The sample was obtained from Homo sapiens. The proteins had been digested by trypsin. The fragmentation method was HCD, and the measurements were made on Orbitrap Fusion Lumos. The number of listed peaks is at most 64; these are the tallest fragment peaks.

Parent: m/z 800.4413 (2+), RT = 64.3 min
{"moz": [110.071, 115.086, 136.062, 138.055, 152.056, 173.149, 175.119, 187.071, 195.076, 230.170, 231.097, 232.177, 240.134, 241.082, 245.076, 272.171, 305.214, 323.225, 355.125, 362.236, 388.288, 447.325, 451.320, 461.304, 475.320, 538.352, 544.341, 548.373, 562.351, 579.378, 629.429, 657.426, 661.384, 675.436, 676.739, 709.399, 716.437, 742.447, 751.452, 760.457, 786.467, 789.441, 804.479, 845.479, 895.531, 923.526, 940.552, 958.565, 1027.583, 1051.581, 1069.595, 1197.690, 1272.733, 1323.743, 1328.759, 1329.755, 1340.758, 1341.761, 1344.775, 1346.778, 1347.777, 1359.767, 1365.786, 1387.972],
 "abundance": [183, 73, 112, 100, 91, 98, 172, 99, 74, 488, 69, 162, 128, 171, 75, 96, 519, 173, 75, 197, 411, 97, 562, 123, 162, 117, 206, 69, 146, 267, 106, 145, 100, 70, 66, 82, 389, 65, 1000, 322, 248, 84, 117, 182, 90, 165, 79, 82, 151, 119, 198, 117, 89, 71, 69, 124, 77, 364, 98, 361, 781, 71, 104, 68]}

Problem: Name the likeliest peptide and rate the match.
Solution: [TMTpro]-GLS[Phospho]LEHQK[TMTpro], confident

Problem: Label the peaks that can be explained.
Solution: 451.320 -> y1; 579.378 -> y2; 716.437 -> y3; 845.479 -> y4; 958.565 -> y5; 362.236 -> b1; 475.320 -> b2; 562.351 -> y2-NH3; 940.552 -> y5-H2O; 1027.583 -> y6-H3PO4; 544.341 -> b3-H3PO4; 657.426 -> b4-H3PO4; 786.467 -> b5-H3PO4; 923.526 -> b6-H3PO4; 1051.581 -> b7-H3PO4; 447.325 -> a2; 751.452 -> precursor-H3PO4++; 110.071 -> H immonium; 305.214 -> whole tag

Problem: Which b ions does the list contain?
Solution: b1 and b2.

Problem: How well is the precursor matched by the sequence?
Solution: The computed m/z is 800.4412; the error is therefore +0.1 ppm.

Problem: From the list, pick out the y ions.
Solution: y1, y2, y3, y4 and y5.